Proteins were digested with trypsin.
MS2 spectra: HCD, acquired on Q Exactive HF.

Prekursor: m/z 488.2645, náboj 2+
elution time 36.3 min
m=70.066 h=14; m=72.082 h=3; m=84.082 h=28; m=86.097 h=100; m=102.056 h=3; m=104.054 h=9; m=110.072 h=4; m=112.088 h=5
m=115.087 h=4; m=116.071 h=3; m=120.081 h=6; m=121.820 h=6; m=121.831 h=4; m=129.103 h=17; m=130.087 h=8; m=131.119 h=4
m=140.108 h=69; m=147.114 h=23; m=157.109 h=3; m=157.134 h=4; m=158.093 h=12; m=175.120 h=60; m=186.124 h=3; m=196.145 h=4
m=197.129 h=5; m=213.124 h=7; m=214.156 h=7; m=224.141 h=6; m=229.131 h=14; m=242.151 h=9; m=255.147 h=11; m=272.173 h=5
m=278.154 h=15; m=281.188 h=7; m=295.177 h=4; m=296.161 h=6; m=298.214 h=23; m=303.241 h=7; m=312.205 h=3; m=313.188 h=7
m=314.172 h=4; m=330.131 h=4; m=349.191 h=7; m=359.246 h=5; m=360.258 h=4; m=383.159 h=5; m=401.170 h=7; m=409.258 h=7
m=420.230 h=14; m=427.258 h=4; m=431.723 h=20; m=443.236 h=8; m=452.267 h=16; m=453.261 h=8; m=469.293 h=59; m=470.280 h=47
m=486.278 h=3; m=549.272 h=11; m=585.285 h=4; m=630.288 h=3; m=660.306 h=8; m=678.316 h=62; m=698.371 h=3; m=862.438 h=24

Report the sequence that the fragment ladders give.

Precursor: m/z 488.2645; charge: 2+; neutral mass: 974.514 Da.

y ions in order from the C-terminus, measured from water plus a proton (19.018):
y1 147.114: +128.096 = K
y2 278.154: +131.040 = M
y3 349.191: +71.037 = A
y4 420.230: +71.039 = A
y5 549.272: +129.042 = E
y6 678.316: +129.044 = E
y(n) 862.438: +184.122 = a gap consistent with A + L/I
Beyond the last y ion, up to the whole peptide (MH+): 113.08 = L/I

b series, N-terminal end first, starting from the mass of a proton (1.007):
b(n) 298.214: +297.207 = an unresolved gap
b(n) 427.258: +129.044 = E
b(n) 698.371: +271.113 = a gap consistent with D + R
From the last b ion to the whole peptide (MH+, less water): 259.14 = a gap consistent with K + M

These singly charged ions give only part of the sequence: L[184.122 Da]EEAAMK. Each L may be isoleucine.

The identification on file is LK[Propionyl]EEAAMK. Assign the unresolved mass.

- K[Propionyl]: calculated 184.121, observed 184.122
Its calculated mass is 974.511 Da, and the precursor gives 974.514.

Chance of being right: 90%
Peak annotations: 84.082 (imm. K-NH3); 86.097 (imm. L/I); 102.056 (imm. E); 104.054 (imm. M); 129.103 (y1-H2O); 130.087 (y1-NH3); 147.114 (y1); 278.154 (y2); 281.188 (b2-NH3); 298.214 (b2); 314.172 (b5++); 330.131 (internal EEA); 349.191 (y3); 401.170 (internal EEAA); 420.230 (y4); 427.258 (b3); 431.723 (y7++); 549.272 (y5); 660.306 (y6-H2O); 678.316 (y6); 698.371 (b6); 862.438 (y7)